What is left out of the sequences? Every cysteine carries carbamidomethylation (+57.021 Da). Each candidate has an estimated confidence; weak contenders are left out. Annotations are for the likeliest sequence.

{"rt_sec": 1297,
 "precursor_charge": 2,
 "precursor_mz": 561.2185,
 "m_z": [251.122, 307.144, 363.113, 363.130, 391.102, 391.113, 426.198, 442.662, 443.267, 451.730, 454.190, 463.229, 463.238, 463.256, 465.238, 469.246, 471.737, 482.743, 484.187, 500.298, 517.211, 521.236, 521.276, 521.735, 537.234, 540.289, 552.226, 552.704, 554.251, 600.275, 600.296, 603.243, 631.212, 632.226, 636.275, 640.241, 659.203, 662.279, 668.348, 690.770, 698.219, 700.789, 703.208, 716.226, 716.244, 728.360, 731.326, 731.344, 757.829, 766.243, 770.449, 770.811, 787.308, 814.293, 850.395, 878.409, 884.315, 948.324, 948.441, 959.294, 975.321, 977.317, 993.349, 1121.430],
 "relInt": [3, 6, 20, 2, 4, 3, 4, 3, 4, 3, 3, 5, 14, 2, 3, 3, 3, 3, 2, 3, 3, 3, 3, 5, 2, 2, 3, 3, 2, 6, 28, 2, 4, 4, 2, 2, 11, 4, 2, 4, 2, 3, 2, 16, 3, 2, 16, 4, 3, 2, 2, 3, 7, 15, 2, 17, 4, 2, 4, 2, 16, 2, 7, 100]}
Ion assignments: 1121.43: precursor; 600.30: y5; 363.11: a2; 878.41: y7; 975.32: b7; 716.23: b5; 731.33: y6; 659.20: b4; 307.14: y2; 463.23: y4; 631.21: a4; 391.10: b2; 552.70: precursor-NH3++; 698.22: b5-H2O
Proposed peptide: Y(+79.97)FMHGVCK
Estimated confidence: 0.99
Mods: phosphorylation on Y1
Calculated mass: 1120.4235 Da
Intensity explained: 59%
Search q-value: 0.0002
Source protein: E3 ubiquitin-protein ligase makorin-1 (MKRN1, Q9UHC7)
Order taken from the database: none

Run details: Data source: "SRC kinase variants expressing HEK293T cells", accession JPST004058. Organism of origin: Homo sapiens. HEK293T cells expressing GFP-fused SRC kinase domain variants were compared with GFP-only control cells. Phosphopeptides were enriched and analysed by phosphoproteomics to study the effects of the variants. Conditions of this sample: strain: HEK293T; material: cell lysate; extract: TiO2 phosphopeptide enrichment. Digestion of the proteins employed trypsin.